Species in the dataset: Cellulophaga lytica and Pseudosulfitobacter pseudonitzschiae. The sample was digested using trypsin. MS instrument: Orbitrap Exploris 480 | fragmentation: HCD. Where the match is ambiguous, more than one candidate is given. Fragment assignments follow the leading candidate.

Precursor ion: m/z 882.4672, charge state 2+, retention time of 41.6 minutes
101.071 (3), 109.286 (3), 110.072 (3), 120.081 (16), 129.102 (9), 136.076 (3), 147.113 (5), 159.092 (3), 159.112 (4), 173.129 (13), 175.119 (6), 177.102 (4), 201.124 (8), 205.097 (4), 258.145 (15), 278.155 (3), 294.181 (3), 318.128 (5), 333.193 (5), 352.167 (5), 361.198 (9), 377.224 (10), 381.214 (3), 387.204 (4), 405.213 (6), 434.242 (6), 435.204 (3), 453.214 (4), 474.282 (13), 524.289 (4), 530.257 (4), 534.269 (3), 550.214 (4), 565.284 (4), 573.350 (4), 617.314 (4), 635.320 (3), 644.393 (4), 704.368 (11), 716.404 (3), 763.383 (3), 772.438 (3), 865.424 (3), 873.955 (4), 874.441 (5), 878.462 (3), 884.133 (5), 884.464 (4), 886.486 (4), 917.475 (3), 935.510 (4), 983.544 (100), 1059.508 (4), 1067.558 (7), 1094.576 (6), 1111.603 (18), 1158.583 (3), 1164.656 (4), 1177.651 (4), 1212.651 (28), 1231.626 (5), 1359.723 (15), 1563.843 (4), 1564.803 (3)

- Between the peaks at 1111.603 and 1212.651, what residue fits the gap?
  Measured gap 101.048 versus residue mass 101.048: a match to threonine (T).

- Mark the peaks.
  y1 +R at 175.119; y2 +W at 361.198; y3 +I at 474.282; y4 +V at 573.350; y5 +A at 644.393; y7 +NQ at 886.486; y8 +P at 983.544; y9 +Q at 1111.603; y10 +T at 1212.651; y11 +F at 1359.723; b2 +SI at 201.124; b3 +G at 258.145; b4 +F at 405.213; y9-NH3 at 1094.576; b4-H2O at 387.204; b5-H2O at 534.269; b6-H2O at 635.320; b7-H2O at 763.383; a2 at 173.129; p-NH3++ at 873.955; int(GF-CO) at 177.102; int(GF) at 205.097; int(GFF) at 352.167; int(GFFT) at 453.214; imm Q at 101.071; imm F at 120.081; imm W at 159.092

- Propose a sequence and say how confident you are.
  SIGFFTQPNQAVIWR, confident

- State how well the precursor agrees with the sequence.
  Compared with the calculated m/z (882.4650), the error amounts to +2.5 ppm.